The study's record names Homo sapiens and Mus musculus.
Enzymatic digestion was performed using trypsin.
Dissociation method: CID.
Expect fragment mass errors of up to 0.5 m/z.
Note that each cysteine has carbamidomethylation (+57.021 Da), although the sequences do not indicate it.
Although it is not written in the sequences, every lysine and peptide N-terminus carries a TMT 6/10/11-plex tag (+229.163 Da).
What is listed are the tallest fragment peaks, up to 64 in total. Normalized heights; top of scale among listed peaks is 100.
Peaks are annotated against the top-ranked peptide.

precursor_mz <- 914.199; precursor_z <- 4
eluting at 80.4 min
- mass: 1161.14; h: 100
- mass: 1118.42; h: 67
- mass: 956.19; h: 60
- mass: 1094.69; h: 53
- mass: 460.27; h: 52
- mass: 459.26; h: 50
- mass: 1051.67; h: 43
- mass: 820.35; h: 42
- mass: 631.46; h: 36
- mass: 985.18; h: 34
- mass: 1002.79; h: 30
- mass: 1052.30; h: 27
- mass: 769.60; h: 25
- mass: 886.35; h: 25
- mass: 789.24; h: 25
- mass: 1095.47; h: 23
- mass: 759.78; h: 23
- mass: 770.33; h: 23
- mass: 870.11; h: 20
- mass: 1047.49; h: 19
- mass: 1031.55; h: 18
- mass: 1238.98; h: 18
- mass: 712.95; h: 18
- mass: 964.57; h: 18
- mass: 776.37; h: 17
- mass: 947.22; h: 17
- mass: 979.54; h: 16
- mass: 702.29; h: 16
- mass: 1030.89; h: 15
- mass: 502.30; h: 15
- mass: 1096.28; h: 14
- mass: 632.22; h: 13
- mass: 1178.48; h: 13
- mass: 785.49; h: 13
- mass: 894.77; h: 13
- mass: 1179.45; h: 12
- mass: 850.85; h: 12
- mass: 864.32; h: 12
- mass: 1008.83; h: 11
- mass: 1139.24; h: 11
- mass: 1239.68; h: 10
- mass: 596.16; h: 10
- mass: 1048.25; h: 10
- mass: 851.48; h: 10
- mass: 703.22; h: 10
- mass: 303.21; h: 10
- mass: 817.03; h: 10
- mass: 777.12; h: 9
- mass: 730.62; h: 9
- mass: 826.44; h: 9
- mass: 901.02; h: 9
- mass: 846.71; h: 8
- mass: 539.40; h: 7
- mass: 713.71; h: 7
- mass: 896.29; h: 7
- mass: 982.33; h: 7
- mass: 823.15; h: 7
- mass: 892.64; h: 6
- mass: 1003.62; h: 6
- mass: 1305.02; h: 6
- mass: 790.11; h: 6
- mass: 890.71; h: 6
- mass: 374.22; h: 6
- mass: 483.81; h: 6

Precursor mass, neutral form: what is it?
Taking the proton mass 1.00728 off the m/z and then multiplying by 4 gives 3652.767 Da.

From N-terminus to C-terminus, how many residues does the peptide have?
The peptide has 30 residues.

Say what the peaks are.
m/z 303.21: y2 +QR
m/z 374.22: y3 +A
m/z 502.30: y4 +Q
m/z 631.46: y5 +E
m/z 702.29: y6 +A
m/z 789.24: y7 +S
m/z 1047.49: y9 +EE
m/z 1178.48: y10 +M
m/z 890.71: y16++
m/z 964.57: b6
m/z 539.40: b7++ +L
m/z 596.16: b8++ +L
m/z 712.95: b10++ +AY
m/z 769.60: b11++ +L
m/z 894.77: b13++ +YS
m/z 730.62: b17+++
m/z 1238.98: b20++ +SSL
m/z 826.44: b20+++
m/z 870.11: b21+++ +M
m/z 956.19: b23+++ +EE
m/z 985.18: b24+++ +S
m/z 1008.83: b25+++ +A
m/z 1051.67: b26+++ +E
m/z 1094.69: b27+++ or b17++
m/z 790.11: y7 13C

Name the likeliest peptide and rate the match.
AFIHHELLAYLYSSADQSSLMEESAEQAQR
Conf.: firm, 99%

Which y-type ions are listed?
y2, y3, y4, y5, y6, y7, y9, y10 and y16.